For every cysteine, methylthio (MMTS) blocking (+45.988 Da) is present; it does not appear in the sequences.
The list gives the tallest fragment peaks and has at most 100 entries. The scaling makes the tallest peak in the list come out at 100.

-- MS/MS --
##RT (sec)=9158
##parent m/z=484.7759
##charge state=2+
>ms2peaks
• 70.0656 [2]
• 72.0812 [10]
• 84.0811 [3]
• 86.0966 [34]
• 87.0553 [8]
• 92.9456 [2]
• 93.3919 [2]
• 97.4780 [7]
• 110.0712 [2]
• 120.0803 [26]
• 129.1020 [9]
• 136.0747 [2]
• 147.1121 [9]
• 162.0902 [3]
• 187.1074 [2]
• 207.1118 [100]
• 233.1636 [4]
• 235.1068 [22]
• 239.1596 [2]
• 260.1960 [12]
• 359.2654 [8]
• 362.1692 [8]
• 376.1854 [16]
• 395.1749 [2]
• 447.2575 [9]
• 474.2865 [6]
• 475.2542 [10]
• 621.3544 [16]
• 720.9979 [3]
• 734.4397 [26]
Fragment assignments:
* 147.1121 = y(1) +K
* 260.1960 = y(2) +L
* 359.2654 = y(3) +V
* 474.2865 = y(4) +D
* 621.3544 = y(5) +F
* 734.4397 = y(6) +L
* 235.1068 = b(2) +SF
* 129.1020 = y(1)-H2O
* 207.1118 = a(2)
* 362.1692 = internal FDV
* 376.1854 = internal LFD
* 475.2542 = internal LFDV
* 72.0812 = imm V
* 84.0811 = imm K-NH3
* 86.0966 = imm L/I
* 120.0803 = imm F
Putative peptide: SFLFDVLK, very strong
Elemental formula: C48H73N9O12
Monoisotopic mass: 967.5379 Da
Mass error: -0.6 ppm
Share of listed intensity explained: 86%
Backbone bonds with an ion: 6 of 7
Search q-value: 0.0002
From protein: Mediator of RNA polymerase II transcription subunit 5 (NUT1, P53114)
Species: Saccharomyces cerevisiae
Precursor neutral mass: 967.537 Da

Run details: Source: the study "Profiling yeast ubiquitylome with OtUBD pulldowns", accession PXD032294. The biological source of the sample is Saccharomyces cerevisiae. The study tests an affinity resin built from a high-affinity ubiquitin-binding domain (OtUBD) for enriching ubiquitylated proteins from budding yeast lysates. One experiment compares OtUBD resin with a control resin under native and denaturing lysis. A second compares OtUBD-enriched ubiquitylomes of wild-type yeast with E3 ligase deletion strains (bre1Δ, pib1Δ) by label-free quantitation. Sample details: material: whole cell lysate, affinity pulldown eluate; medium: YPD; time: mid-exponential phase. The digesting enzyme was trypsin. Recorded on Q Exactive.